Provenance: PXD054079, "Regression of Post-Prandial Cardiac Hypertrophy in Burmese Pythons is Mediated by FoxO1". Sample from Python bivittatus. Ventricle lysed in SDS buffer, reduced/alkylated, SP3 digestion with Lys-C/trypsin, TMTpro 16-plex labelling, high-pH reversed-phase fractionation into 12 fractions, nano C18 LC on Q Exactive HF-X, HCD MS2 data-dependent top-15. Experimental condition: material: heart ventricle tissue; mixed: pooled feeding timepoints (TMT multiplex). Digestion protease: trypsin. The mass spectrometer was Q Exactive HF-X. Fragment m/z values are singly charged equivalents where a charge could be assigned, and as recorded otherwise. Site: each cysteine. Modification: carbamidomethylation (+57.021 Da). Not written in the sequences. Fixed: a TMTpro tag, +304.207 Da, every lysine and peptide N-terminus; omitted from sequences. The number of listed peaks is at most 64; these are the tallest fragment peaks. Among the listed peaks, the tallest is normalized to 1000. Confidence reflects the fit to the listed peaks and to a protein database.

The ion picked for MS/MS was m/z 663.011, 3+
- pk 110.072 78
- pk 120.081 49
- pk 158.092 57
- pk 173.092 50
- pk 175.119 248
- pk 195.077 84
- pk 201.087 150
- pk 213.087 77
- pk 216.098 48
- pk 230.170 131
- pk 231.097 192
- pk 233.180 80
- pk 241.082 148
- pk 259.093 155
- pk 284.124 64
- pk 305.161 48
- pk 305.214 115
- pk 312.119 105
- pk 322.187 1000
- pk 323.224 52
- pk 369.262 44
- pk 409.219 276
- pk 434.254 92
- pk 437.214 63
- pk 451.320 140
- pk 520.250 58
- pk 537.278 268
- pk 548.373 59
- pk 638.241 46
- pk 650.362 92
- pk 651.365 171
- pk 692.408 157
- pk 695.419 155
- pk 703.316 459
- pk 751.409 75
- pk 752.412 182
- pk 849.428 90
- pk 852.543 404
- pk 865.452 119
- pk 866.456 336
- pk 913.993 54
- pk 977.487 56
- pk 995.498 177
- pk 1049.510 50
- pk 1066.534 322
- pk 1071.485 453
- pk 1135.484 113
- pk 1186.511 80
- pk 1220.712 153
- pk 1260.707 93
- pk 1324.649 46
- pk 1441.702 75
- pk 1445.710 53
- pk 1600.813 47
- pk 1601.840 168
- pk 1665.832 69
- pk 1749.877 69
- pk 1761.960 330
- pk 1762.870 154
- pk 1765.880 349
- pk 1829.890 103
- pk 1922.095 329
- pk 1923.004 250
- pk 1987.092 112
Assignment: KN(deam)GLM(ox)DHEDFR, 0.99
Modified residues: deamidation on N2 and oxidation on M5
Formula: C73[13C]14H137N19[15N]4O27S
Monoisotopic mass: 1986.0126 Da
Share of listed intensity explained: 36%
Bonds covered: 6 of 10
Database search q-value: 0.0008
Source protein: Alpha-actinin-2 (LOC103049266, A0A9F2WJN7)
Position in protein: 697-707
Taxon: Python bivittatus
Measured neutral mass: 1986.011 Da
Identified fragments: {"110.07": "immonium H", "120.08": "immonium F", "158.09": "y1-NH3", "175.12": "y1", "305.16": "y2-NH3", "305.21": "cleaved tag", "322.19": "y2", "369.26": "b1 2+", "437.21": "y3", "703.32": "y5", "852.54": "b2", "1071.49": "y9-CH4SO", "1135.48": "y9", "1186.51": "y10-CH4SO", "1220.71": "b6-CH4SO", "1601.84": "b9-CH4SO", "1665.83": "b9"}